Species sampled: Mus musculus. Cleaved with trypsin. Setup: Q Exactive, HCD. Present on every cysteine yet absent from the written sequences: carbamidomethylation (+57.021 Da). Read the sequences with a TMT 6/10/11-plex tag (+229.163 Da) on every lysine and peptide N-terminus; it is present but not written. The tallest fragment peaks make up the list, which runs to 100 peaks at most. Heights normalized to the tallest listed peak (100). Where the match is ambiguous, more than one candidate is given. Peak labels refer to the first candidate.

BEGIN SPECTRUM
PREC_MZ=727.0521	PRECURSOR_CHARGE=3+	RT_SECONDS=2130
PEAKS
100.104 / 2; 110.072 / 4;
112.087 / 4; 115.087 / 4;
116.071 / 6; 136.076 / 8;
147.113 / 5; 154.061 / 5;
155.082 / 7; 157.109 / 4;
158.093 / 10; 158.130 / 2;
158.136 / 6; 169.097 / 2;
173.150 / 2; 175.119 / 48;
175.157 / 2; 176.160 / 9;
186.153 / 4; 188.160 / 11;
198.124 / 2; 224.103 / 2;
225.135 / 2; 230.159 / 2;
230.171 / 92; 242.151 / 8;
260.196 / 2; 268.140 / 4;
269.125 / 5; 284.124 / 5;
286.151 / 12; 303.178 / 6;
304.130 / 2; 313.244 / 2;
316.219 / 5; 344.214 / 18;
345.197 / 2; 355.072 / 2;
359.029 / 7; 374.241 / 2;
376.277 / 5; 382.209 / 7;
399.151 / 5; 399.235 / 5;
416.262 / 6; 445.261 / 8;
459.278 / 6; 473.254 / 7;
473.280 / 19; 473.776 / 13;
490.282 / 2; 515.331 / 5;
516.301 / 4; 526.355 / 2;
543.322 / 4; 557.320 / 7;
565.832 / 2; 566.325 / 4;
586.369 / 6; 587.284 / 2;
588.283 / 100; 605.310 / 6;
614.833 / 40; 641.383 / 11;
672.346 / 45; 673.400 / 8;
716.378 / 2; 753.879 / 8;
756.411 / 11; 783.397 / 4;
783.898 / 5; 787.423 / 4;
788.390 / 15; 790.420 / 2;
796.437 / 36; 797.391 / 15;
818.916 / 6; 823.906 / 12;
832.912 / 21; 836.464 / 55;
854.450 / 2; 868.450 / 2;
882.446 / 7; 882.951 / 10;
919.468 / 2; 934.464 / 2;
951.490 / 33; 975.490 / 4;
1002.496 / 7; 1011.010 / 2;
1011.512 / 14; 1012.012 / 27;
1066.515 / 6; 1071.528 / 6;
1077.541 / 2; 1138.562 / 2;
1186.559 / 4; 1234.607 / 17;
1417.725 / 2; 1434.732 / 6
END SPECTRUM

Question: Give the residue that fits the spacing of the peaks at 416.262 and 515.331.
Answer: Measured gap 99.069 versus residue mass 99.068: a match to valine (V).

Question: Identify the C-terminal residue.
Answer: Arginine [R].

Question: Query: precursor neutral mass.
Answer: Using (m/z − 1.00728) × 3, the mass is 2178.134 Da.

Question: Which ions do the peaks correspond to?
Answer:
175.119	y1 +R
303.178	y2 +Q
416.262	y3 +L
515.331	y4 +V
586.369	y5 +A
673.400	y6 +S
836.464	y7 +Y
951.490	y8 +D
1066.515	y9 +D
1234.607	y11 +PA
796.437	y12 2+ +K
344.214	b1 +N
473.254	b2 +E
588.283	b3 +D
557.320	b6 2+ +KPA
614.833	b7 2+ +D
672.346	b8 2+ +D
753.879	b9 2+ +Y
797.391	b10 2+ +S
832.912	b11 2+ +A
882.446	b12 2+ +V
157.109	y1-H2O
158.093	y1-NH3
286.151	y2-NH3
399.235	y3-NH3
934.464	y8-NH3
788.390	b10-H2O 2+
823.906	b11-H2O 2+
316.219	a1
445.261	a2
169.097	PA internal
242.151	LQ internal
284.124	PAD internal
399.151	PADD internal
526.355	KPA internal
641.383	DKPA internal
112.087	immonium R-NH3
136.076	immonium Y
230.171	cleaved tag
882.951	b12 2+ isotope

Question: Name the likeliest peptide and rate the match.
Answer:
- NEDKPADDYSAVLQR	99%

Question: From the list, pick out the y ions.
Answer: y1, y2, y3, y4, y5, y6, y7, y8, y9, y11 and y12.